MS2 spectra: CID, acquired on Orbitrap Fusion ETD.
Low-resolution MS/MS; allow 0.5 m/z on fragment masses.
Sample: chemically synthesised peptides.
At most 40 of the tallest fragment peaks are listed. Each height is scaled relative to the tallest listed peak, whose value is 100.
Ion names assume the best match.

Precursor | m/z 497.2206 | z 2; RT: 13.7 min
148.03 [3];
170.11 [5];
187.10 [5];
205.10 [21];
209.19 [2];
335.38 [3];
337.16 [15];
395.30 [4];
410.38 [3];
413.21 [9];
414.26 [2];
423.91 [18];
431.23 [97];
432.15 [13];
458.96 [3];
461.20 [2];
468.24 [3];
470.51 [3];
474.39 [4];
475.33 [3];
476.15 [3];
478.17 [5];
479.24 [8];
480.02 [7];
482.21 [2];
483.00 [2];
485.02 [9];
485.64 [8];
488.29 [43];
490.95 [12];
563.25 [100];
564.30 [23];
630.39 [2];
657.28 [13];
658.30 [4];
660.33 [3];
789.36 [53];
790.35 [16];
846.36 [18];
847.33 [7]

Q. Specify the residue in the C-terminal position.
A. It is glutamate (E).

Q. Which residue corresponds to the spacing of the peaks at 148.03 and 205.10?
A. Taking the difference yields 57.07, in agreement with glycine (G), residue mass 57.02.

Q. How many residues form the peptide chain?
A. Residues: 10.

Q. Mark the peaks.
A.
| m/z | ion |
|---|---|
| 148.03 | y1 +E |
| 205.10 | y2 +G |
| 431.23 | y4 +PE |
| 657.28 | y6 +PE |
| 209.19 | b2 +AH |
| 337.16 | b4 +GA |
| 563.25 | b6 +PE |
| 660.33 | b7 +P |
| 789.36 | b8 +E |
| 846.36 | b9 +G |
| 423.91 | b9(2+) |
| 187.10 | y2-18 |
| 413.21 | y4-18 |
| 488.29 | prec-18(2+) |
| 414.26 | y4-18 M+1 |
| 432.15 | y4 M+1 |
| 564.30 | b6 M+1 |
| 658.30 | y6 M+1 |
| 790.35 | b8 M+1 |
| 847.33 | b9 M+1 |

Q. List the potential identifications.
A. AHGAPEPEGE (0.99)

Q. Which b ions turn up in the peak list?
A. b2, b4, b6, b7, b8 and b9.

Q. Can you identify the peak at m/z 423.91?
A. The peak at m/z 423.91 is assigned to b9(2+), which represents the first 9 residues (AHGAPEPEG), charge 2+.

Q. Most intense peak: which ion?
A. m/z 563.25 corresponds to b6, i.e. the first 6 residues (AHGAPE), charge 1+.